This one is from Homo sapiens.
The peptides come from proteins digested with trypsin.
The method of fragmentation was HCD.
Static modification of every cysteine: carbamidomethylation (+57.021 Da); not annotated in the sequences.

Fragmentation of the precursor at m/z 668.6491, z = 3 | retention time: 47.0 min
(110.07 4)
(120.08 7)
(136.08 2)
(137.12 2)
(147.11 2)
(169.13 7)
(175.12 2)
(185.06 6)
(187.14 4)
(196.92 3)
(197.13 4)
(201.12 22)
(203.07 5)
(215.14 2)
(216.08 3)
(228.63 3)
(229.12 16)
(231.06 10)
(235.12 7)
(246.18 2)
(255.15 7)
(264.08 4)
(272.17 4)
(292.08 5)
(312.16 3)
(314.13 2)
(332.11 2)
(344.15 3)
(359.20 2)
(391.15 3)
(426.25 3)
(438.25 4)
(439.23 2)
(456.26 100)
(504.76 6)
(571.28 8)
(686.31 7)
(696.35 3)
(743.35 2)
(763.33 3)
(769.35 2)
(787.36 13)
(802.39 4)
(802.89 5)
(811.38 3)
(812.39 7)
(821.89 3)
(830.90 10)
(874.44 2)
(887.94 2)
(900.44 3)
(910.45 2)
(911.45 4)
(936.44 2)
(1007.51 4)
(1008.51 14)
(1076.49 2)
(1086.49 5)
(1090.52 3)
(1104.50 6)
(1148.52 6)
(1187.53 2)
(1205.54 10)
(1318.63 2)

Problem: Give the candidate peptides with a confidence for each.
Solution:
1. DDLGPDRFSTLTDDPSPR (prob. 99%)

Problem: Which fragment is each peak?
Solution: 175.12 y1 | 272.17 y2 | 359.20 y3 | 456.26 y4 | 228.63 y4 2+ | 571.28 y5 | 686.31 y6 | 787.36 y7 | 900.44 y8 | 696.35 y12 2+ | 802.39 y14 2+ | 830.90 y15 2+ | 231.06 b2 | 344.15 b3 | 769.35 b7 | 1104.50 b10 | 1318.63 b12 | 255.15 y2-NH3 | 438.25 y4-H2O | 439.23 y4-NH3 | 821.89 y15-H2O 2+ | 936.44 y17-NH3 2+ | 1086.49 b10-H2O | 203.07 a2 | 187.14 int(TL-CO) | 197.13 int(TL-H2O) | 201.12 int(DL-CO) | 215.14 int(TL) | 229.12 int(DL) | 332.11 int(TDD) | 120.08 Imm-F | 802.89 y14 2+ iso1

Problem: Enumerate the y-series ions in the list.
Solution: y1, y2, y3, y4, y5, y6, y7, y8, y12, y14 and y15.

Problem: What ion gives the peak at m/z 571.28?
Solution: m/z 571.28 is due to y5, that is, the last 5 residues (DPSPR), charge 1+.